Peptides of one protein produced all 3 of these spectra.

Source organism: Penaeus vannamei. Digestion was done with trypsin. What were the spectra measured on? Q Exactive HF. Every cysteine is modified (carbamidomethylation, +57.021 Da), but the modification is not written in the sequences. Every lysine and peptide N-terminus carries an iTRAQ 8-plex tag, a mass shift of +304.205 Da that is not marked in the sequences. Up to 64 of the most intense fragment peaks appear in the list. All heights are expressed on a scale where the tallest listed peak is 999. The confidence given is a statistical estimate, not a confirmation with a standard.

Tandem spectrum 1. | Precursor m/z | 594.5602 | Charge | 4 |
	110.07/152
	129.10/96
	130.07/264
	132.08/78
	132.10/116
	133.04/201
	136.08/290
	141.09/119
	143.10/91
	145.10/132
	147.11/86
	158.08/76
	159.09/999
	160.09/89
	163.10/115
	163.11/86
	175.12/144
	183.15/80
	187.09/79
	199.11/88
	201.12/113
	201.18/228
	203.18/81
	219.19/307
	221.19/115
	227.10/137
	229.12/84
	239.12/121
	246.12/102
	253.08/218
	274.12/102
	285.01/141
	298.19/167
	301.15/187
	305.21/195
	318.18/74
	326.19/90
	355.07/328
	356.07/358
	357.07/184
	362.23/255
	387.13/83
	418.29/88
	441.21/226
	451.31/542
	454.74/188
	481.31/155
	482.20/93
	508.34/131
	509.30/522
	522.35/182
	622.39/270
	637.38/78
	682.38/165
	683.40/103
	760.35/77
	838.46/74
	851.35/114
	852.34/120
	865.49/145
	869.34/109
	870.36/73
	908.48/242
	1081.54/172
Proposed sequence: GFITDGADILCPECAK [99%]
Ion assignments:
- Imm-C(cam), 133.04
- b1, 362.23
- int(CPE), 387.13
- y1, 451.31
- y5^2+, 454.74
- a2, 481.31
- b2, 509.30
- y2, 522.35
- b3, 622.39
- y3, 682.38
- b5, 838.46
- y5, 908.48
- b8, 1081.54

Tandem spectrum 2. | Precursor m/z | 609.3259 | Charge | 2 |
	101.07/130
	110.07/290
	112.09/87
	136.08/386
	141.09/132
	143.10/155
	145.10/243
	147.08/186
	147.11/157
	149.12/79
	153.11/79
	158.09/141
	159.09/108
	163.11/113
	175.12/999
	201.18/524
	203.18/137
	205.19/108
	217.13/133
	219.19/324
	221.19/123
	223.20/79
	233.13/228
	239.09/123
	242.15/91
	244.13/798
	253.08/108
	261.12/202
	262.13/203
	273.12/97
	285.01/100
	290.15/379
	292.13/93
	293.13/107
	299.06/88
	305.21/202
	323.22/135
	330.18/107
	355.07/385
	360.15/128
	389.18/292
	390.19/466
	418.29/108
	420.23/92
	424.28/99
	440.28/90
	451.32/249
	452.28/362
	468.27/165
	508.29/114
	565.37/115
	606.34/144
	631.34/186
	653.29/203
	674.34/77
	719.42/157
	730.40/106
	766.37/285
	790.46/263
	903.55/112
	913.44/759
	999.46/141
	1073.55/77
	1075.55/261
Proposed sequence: FISFEDR [95%]
Ion assignments:
- Imm-R-NH3, 112.09
- y1-NH3, 158.09
- y1, 175.12
- y2-NH3, 273.12
- y2, 290.15
- a1, 424.28
- b1, 452.28
- b2, 565.37
- y5, 653.29
- y6, 766.37

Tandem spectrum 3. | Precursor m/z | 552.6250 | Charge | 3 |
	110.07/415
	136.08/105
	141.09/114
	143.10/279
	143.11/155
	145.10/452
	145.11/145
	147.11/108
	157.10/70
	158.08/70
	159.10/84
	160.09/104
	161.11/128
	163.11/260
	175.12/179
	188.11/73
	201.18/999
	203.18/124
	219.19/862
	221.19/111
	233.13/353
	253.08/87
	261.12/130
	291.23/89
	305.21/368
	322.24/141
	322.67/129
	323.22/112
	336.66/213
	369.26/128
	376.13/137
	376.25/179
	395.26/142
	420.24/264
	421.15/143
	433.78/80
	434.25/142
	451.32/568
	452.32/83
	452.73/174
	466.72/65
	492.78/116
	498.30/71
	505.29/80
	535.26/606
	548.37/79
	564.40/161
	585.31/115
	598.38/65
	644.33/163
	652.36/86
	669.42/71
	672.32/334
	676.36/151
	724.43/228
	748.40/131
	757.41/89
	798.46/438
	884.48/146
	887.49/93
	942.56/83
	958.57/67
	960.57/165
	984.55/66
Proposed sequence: DDHPYCIK [99%]
Ion assignments:
- Imm-H, 110.07
- Imm-Y, 136.08
- b3^2+, 336.66
- b1, 420.24
- int(PYC), 421.15
- y1, 451.32
- b5^2+, 466.72
- y5^2+, 492.78
- b2, 535.26
- y2, 564.40
- a3, 644.33
- b3, 672.32
- y3, 724.43
- y4, 887.49
- y5, 984.55

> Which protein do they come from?
Four and a half LIM domains protein 2 (C7M84_008844, A0A3R7P1C7).

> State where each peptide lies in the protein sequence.
DDHPYCIK (303-310), FISFEDR (516-522), GFITDGADILCPECAK (542-557).

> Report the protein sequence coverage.
That is 31 of 561 residues, so 6%.